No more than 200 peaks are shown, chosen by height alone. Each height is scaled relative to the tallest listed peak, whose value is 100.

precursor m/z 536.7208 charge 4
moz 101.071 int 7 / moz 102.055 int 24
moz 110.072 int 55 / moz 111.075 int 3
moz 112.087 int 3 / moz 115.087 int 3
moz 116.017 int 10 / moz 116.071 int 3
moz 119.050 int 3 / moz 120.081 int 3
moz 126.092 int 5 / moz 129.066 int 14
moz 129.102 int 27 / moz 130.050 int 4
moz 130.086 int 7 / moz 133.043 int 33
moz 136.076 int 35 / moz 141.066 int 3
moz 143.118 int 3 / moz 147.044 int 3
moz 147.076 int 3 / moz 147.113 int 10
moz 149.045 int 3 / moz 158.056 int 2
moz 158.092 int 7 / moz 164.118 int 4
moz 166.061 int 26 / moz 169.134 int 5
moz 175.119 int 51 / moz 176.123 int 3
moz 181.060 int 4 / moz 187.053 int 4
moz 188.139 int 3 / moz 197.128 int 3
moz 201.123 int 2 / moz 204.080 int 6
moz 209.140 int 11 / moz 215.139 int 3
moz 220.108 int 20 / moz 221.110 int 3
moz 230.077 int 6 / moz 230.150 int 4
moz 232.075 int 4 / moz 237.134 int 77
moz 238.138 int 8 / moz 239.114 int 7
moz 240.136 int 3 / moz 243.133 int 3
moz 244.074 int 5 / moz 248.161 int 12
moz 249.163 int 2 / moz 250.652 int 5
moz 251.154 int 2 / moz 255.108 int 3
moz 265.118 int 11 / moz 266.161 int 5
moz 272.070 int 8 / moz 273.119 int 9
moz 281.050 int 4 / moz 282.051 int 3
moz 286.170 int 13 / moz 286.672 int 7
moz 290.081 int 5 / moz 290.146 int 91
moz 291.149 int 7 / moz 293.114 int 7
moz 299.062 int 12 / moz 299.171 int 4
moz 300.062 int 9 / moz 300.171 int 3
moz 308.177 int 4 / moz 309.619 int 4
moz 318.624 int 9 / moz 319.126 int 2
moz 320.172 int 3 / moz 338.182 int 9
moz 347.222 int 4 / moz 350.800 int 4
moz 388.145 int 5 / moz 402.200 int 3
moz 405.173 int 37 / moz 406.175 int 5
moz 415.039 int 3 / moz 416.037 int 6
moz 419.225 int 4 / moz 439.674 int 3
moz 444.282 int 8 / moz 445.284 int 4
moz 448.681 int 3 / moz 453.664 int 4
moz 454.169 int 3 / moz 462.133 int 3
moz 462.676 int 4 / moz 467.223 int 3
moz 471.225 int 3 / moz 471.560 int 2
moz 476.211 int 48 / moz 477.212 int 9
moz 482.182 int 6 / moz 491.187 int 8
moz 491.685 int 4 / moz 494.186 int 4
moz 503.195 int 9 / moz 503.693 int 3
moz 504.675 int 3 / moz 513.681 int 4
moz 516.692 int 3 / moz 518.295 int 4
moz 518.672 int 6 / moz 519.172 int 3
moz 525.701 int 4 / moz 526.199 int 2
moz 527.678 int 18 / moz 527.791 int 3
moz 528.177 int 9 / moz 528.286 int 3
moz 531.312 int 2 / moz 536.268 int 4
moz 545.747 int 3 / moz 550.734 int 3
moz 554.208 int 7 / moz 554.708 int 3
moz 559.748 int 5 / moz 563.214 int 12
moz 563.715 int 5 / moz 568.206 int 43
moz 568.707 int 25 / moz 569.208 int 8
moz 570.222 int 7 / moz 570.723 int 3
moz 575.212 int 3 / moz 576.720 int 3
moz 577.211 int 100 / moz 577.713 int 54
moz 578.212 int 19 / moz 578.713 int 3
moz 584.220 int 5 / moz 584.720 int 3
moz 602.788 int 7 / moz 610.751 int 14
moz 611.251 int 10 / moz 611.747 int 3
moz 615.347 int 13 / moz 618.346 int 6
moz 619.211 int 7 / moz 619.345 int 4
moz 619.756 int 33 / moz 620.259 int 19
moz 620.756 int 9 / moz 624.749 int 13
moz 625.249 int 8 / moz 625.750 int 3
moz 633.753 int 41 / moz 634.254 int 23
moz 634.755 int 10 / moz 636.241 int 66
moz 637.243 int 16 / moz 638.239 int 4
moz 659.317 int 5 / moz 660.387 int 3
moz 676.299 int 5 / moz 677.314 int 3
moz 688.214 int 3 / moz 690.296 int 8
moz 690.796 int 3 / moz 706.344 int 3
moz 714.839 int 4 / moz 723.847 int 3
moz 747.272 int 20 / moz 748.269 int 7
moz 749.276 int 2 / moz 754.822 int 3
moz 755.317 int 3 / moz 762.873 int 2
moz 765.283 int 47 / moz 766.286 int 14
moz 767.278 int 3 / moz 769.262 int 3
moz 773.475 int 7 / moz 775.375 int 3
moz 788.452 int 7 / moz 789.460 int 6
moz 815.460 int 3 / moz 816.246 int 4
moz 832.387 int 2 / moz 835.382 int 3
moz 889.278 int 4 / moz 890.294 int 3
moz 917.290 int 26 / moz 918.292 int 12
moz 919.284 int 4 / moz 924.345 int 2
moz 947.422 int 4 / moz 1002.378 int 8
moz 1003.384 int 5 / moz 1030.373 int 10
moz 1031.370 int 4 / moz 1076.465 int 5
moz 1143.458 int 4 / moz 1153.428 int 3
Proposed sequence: VHTEC(cam)C(cam)HGD(cam)LLEC(cam)ADDR
Assignment confidence: uncertain
Next best: VHTEC(cam)C(cam)H(cam)GDLLEC(cam)ADDR [outside chance]; VHTE(cam)C(cam)C(cam)HGDLLEC(cam)ADDR [outside chance]
Same sequence; the site is what is uncertain.
Source protein: Albumin (ALB, P02768) | Protein positions: 265-281 | Taxon: Homo sapiens | Observed mass: 2142.854 Da
Assignments, assuming the first: Imm-E at 102.055, Imm-H at 110.072, Imm-H 13C at 111.075, Imm-R-NH3 at 112.087, Imm-C(cam) at 133.043, y1-NH3+ at 158.092, y1+ at 175.119, y1+ 13C at 176.123, internal C(cam)A-CO at 204.080, a2+ at 209.140, internal LE-CO at 215.139, internal GD(cam) at 230.077, internal C(cam)A at 232.075, b2+ at 237.134, b2+ 13C at 238.138, internal HT at 239.114, internal LE at 243.133, internal EC(cam)-H2O at 272.070, y2-NH3+ at 273.119, internal EC(cam) at 290.081, y2+ at 290.146, y2+ 13C at 291.149, y5-H2O++ at 309.619, y5++ at 318.624, y5++ 13C at 319.126, b3-H2O+ at 320.172, b3+ at 338.182, y3-NH3+ at 388.145, y3+ at 405.173, y3+ 13C at 406.175, b7++ at 462.676, b4+ at 467.223, y4+ at 476.211, y4+ 13C at 477.212, b8-H2O++ at 482.182, b8++ at 491.187, b8++ 13C at 491.685, b9-H2O++ at 568.206, b9-H2O++ 13C at 568.707, b9-H2O++ 13C2 at 569.208, b9++ at 577.211, b9++ 13C at 577.713, b9++ 13C2 at 578.212, b9++ 13C3 at 578.713, y5-NH3+ at 619.211, b10-H2O++ at 624.749, b10-H2O++ 13C at 625.249, b10-H2O++ 13C2 at 625.750, b10++ at 633.753, b10++ 13C at 634.254, b10++ 13C2 at 634.755, y5+ at 636.241, y5+ 13C at 637.243, b11++ at 690.296, b11++ 13C at 690.796, y6-H2O+ at 747.272, y6-H2O+ 13C at 748.269, y6-H2O+ 13C2 at 749.276, b12++ at 754.822, b12++ 13C at 755.317, y6+ at 765.283, y6+ 13C at 766.286, b7+ at 924.345

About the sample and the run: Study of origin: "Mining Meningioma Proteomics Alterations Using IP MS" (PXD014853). Sample species: Homo sapiens. Interaction partners of Annexin A2 (ANXA2) were sought in meningioma brain tumor tissue by immunoprecipitation with an ANXA2-specific antibody followed by LC-MS/MS. This belongs to a larger proteomics study of meningioma grades versus non-tumor controls. Experimental condition: material: brain tumor tissue lysate; treatment: immunoprecipitation with anti-ANXA2 antibody; extract: ANXA2 immunoprecipitate, SDS-PAGE separated. Protease: trypsin. Data were collected with HCD fragmentation on Q Exactive.